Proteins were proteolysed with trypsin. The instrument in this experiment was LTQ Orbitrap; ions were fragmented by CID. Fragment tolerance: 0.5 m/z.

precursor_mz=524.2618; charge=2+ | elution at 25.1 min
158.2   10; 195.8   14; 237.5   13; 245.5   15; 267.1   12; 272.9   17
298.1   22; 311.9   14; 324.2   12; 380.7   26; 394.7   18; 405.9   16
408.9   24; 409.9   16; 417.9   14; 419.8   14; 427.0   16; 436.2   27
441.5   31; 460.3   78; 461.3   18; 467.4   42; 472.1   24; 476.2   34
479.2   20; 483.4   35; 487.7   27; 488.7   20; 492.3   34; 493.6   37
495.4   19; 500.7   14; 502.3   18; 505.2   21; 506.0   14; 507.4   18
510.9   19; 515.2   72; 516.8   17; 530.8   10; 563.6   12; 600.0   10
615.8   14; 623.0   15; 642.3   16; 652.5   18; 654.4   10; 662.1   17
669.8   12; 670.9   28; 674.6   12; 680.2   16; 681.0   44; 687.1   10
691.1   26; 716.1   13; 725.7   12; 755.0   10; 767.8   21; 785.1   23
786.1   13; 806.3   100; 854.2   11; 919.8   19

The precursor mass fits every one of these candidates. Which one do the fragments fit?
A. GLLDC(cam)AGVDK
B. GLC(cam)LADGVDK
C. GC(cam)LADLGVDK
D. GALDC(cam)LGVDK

D, which is GALDC(cam)LGVDK. Matches among the b and y ions: 5 for A, 6 for B, 5 for C and 9 for D.

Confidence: almost certain
Marked peaks:
806.3,y7
460.3,y8^2
515.2,parent-18^2
691.1,y6
687.1,b7